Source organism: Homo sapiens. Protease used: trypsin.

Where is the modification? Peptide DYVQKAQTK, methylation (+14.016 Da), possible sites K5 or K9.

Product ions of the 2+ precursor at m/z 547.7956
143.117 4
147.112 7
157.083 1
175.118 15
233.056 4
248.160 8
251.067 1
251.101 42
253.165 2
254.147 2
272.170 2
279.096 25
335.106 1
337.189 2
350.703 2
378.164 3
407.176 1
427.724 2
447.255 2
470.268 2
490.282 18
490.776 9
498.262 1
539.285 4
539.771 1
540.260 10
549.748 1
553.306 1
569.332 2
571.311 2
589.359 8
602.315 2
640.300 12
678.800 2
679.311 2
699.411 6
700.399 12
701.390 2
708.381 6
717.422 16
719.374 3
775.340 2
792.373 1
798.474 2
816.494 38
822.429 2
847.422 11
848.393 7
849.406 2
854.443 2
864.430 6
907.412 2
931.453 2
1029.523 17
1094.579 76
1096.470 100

The answer is K5, corresponding to DYVQK(me)AQTK. A modification at K5 accounts for y1 at 147.112, y2 at 248.160 and b7 at 847.422, whereas one at K9 does not.

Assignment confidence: fairly confident
Interpreted peaks:
- y1, 147.112
- y2, 248.160
- a2, 251.101
- b2, 279.096
- y6-NH3++, 350.703
- b3, 378.164
- y4, 447.255
- internal-QK(me)AQ, 470.268
- y8++, 490.282
- parent-NH3++, 539.285
- y5, 589.359
- y6-H2O, 699.411
- y6-NH3, 700.399
- y6, 717.422
- b6, 719.374
- y7-H2O, 798.474
- y7, 816.494
- b7, 847.422
- b8-NH3, 931.453
- parent, 1094.579